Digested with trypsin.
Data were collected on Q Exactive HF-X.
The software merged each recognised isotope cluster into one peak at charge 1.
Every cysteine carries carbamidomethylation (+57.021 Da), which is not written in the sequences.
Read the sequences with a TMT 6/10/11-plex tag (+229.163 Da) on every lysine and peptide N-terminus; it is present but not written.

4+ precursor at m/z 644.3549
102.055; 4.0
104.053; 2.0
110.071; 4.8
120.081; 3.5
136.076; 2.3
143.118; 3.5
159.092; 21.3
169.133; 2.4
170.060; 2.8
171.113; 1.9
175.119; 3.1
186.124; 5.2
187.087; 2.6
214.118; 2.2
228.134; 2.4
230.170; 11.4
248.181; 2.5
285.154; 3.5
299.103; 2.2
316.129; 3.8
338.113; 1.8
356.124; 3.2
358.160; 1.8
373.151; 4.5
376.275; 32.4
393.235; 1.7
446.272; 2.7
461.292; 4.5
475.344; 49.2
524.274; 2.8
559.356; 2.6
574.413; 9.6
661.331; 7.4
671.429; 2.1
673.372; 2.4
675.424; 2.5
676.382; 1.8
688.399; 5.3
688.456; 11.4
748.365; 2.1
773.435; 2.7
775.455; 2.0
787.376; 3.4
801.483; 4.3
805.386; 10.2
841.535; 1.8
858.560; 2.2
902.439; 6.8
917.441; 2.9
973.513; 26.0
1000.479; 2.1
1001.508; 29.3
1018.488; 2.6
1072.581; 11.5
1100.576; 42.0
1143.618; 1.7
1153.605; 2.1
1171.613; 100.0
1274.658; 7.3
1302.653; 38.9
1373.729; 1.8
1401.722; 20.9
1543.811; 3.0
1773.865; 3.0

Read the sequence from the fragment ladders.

The precursor ion at m/z 644.3549 carries charge 4+, so its neutral mass is 2573.390 Da.

Series: y; read from: C-terminus; start: water plus a proton (19.018):
y1 376.275: +357.257 = K(+229.16)
y2 475.344: +99.069 = V
y3 574.413: +99.069 = V
y4 688.456: +114.043 = N
y6 858.560: +170.104 = a gap consistent with A + V, or G + L/I
Step from the last y ion to MH+: 1715.84 = a gap of unknown composition

b-ion series, N-terminus onward, starting at 1.007 (a proton):
b1 393.235: +392.228 = Y with the terminal +229.16
b2 524.274: +131.039 = M
b3 661.331: +137.057 = H
b4 748.365: +87.034 = S
b5 805.386: +57.021 = G
b6 902.439: +97.053 = P
b7 1001.508: +99.069 = V
b8 1100.576: +99.068 = V
b9 1171.613: +71.037 = A
b10 1302.653: +131.040 = M
b11 1401.722: +99.069 = V
b? 1773.865: +372.143 = a gap consistent with W + W

Joining the ladders at b 1401.722 and y 858.560: 315.12 = a gap consistent with E + W
Joining the ladders at b 1773.865 and y 858.560: 57.02 = G
Joining the ladders at b 1773.865 and y 688.456: 113.08 = L/I

Result: YMHSGPVVAMV(315.12 Da)GLNVVK, incomplete where a mass is shown. Each L may be isoleucine.

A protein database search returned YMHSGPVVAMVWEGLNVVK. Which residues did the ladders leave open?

The gap of 315.12 is WE, calculated 315.122.
The whole peptide comes to 2573.390 Da, against 2573.390 measured.

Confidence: 99%
Interpreted peaks: 1171.613 [b9] | 475.344 [y2] | 1100.576 [b8] | 1302.653 [b10] | 376.275 [y1] | 1001.508 [b7] | 973.513 [a7] | 159.092 [Imm-W] | 1401.722 [b11] | 1072.581 [a8] | 230.170 [whole tag] | 688.456 [y4] | 805.386 [b5] | 574.413 [y3] | 661.331 [b3] | 1274.658 [a10] | 902.439 [b6] | 186.124 [int NV-CO] | 110.071 [Imm-H] | 373.151 [int WEG] | 102.055 [Imm-E] | 316.129 [int WE] | 285.154 [int GLN] | 143.118 [int VA-CO] | 787.376 [b5-H2O] | 1773.865 [b14] | 524.274 [b2] | 228.134 [int LN] | 136.076 [Imm-Y] | 858.560 [y6] | 214.118 [int NV] | 1153.605 [b9-H2O] | 748.365 [b4] | 671.429 [y4-NH3] | 104.053 [Imm-M] | 171.113 [int VA] | 1373.729 [a11] | 841.535 [y6-NH3] | 393.235 [b1] | 1143.618 [a9]